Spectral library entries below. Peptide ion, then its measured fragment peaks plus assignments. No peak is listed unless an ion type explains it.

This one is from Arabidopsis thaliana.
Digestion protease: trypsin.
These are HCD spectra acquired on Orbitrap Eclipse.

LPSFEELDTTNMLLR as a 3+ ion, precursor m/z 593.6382
175.120 19 y1
288.202 30 y2
401.286 37 y3
532.325 55 y4
646.368 100 y5
703.329 43 b6
747.419 40 y6
931.441 47 b8
P(correct): 99%

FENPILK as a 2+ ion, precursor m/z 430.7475
86.096 26 imm(L/I)
120.080 100 imm(F)
147.112 10 y1
249.123 31 a2
260.197 10 y2
277.118 9 b2
324.229 7 int(PIL)
325.188 11 int(NPI)
470.333 15 y4
584.378 18 y5
713.420 10 y6
P(correct): 99%